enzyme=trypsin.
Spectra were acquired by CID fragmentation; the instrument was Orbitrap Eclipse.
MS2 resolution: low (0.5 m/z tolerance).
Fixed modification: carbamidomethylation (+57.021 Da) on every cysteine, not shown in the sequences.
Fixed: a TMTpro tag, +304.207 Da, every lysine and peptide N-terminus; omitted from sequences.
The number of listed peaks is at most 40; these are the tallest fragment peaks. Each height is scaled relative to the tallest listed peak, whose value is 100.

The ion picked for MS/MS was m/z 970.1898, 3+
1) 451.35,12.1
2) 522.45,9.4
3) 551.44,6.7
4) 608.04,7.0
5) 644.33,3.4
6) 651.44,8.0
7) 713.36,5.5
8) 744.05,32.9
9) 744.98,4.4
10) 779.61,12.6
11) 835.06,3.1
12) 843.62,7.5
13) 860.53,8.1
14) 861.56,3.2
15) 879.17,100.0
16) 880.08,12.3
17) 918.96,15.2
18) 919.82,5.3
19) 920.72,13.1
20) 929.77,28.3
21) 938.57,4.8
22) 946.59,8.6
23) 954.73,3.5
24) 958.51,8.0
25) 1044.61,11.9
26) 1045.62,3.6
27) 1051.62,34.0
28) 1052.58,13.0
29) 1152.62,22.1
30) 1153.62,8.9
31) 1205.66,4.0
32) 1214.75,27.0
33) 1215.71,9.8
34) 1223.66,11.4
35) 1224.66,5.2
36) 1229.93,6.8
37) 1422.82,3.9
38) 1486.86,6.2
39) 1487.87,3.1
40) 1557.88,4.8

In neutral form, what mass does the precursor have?
From (m/z − 1.00728) × 3 we get 2907.548 Da.

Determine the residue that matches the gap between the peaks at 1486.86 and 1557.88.
The gap is 71.02, which matches alanine (A), residue mass 71.04.

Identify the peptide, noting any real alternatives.
QVQEAIAGISNAAQATSPTDEAK (prob. 99%)

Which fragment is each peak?
451.35 y1
522.45 y2
551.44 b8^2
608.04 b9^2
651.44 y3
744.05 b12^2
779.61 b13^2
860.53 b5
861.56 b5+i
879.17 b15^2
920.72 b16-18^2
929.77 b16^2
946.59 y6-18
1044.61 b7
1045.62 b7+i
1051.62 y7
1052.58 y7+i
1152.62 y8
1153.62 y8+i
1205.66 y9-18
1214.75 b9
1215.71 b9+i
1223.66 y9
1224.66 y9+i
1422.82 y11
1486.86 b12
1487.87 b12+i
1557.88 b13

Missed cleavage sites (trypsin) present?
Zero missed sites.

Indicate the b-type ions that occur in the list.
b5, b7, b8, b9, b12, b13, b15 and b16.

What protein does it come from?
Catenin alpha-2 (CTNNA2, P26232), residues 246 to 268.

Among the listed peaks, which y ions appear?
y1, y2, y3, y7, y8, y9 and y11.